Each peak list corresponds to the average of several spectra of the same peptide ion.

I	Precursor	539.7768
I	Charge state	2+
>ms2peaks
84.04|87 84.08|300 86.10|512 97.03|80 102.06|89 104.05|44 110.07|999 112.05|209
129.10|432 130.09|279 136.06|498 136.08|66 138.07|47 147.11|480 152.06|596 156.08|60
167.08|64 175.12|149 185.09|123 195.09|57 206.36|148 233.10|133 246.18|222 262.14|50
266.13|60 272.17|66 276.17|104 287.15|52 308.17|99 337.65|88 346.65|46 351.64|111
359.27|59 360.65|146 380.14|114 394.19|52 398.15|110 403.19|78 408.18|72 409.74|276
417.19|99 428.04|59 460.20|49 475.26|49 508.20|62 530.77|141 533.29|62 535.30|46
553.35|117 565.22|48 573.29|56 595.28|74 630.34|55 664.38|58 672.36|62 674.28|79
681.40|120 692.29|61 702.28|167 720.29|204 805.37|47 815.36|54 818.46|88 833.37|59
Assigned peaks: y1 147.11, y2 246.18, y3 359.27, y5 553.35, y6 681.40, y7 818.46, y7 2+ 409.74, y8 2+ 475.26, b3 398.15, b6 720.29, b6 2+ 360.65, b7 833.37, b7 2+ 417.19, y1-H2O 129.10, y1-NH3 130.09, y6-NH3 664.38, b3-H2O 380.14, b4-H2O 508.20, b5-H2O 565.22, b6-H2O 702.28, b6-H2O 2+ 351.64, b7-H2O 815.36, b7-H2O 2+ 408.18, a1 102.06, a2 233.10, a6 692.29, a7 805.37, parent-H2O 2+ 530.77, internal GH 195.09, internal HQ 266.13, internal GHL 308.17, internal HQGH 460.20, imm E-H2O 84.04, imm K-NH3 84.08, imm L/I 86.10, imm M 104.05, imm H 110.07
Match: EMHQGHLVK
Confidence in the match: 99%
Mods: none | Formula: C46H75N15O13S | Calculated monoisotopic mass: 1077.5389 Da | Intensity explained: 67% | Backbone bonds with an ion: 7 of 8 | From protein: ATP-dependent protease subunit HslV (hslV, P0A7B8) | Species: Escherichia coli

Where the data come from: The sample analysed here came from Escherichia coli. The fragmentation method was HCD.